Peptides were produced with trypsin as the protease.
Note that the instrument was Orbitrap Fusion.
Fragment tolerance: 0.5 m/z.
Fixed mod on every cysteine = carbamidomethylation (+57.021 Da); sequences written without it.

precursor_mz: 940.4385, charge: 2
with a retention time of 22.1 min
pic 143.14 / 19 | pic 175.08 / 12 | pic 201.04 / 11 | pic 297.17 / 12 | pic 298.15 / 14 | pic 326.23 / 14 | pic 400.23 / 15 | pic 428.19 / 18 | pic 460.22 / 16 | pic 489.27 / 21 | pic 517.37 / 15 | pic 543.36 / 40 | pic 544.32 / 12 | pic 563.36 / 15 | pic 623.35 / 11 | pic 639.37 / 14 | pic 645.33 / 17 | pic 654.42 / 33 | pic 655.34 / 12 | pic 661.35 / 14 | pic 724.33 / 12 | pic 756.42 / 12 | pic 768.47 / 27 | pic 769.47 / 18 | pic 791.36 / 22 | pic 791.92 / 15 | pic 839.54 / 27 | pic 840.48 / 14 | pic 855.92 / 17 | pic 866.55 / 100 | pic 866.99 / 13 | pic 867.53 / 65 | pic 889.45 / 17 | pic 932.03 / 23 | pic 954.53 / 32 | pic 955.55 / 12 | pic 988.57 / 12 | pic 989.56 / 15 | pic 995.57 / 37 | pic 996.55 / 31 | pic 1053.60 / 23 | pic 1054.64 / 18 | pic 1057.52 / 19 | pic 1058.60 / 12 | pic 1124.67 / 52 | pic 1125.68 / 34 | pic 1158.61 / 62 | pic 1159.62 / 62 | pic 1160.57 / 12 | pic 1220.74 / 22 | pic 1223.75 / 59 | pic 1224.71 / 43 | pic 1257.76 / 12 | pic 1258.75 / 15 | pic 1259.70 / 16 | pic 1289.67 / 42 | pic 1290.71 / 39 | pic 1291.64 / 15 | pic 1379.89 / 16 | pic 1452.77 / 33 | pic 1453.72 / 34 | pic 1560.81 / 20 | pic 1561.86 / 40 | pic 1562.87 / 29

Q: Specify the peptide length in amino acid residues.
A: Number of residues: 16.

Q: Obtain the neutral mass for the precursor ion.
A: It comes to 1878.862 Da, via (m/z − 1.00728) × 2.

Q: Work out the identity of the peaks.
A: 175.08 y1, 517.37 y4, 654.42 y5, 769.47 y6, 866.55 y7, 995.57 y8, 1158.61 y9, 1289.67 y10, 645.33 y10(2+), 1452.77 y11, 428.19 b5, 489.27 y8-H2O(2+), 143.14 a2, 400.23 a5, 563.36 a6, 655.34 y5 M+1, 1290.71 y10 M+1, 1453.72 y11 M+1

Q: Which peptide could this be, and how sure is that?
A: GLEGAYMYEPDHTQIR [confident, 99%]

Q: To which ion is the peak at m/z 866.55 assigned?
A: m/z 866.55 is identified as y7, representing the last 7 residues (PDHTQIR), charge 1+.

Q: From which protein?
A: Radical SAM domain protein (Nmar_0115, A9A154), residues 137 to 152.

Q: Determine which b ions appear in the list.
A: b5.

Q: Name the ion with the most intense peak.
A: m/z 866.55: y7, the last 7 residues (PDHTQIR), charge 1+.